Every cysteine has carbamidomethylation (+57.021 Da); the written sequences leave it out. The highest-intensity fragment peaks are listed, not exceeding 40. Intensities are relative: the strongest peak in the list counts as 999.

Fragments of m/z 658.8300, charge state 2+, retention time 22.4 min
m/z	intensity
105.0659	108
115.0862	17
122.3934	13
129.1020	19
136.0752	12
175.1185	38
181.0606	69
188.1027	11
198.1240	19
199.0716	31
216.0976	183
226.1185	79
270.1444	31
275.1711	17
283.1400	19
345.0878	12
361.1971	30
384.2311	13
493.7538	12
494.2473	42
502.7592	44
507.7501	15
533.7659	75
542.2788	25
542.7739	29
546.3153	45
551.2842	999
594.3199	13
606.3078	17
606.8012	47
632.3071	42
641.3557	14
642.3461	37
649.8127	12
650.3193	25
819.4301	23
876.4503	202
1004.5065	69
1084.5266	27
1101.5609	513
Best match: SQPQGCLGKWR
Confidence: almost certain, 99%
Molecular formula: C56H89N19O16S
Calculated mass: 1315.6455 Da
Backbone bonds with an ion: 7 of 10
Peaks accounted for: 175.1185 y1; 188.1027 a2; 198.1240 QP-CO internal; 199.0716 b2-NH3; 216.0976 b2; 226.1185 QP internal; 283.1400 PQG internal; 361.1971 y2; 494.2473 y8-NH3++; 502.7592 y8++; 542.7739 y9-NH3++; 546.3153 y4; 551.2842 y9++; 606.8012 y10-NH3++; 650.3193 precursor-NH3++; 819.4301 y6; 876.4503 y7; 1004.5065 y8; 1084.5266 y9-NH3; 1101.5609 y9

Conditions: Sample conditions: run type: standard; material: synthetic tryptic peptide pool. Which instrument and fragmentation? Orbitrap Fusion ETD and HCD. Material: synthetic peptides.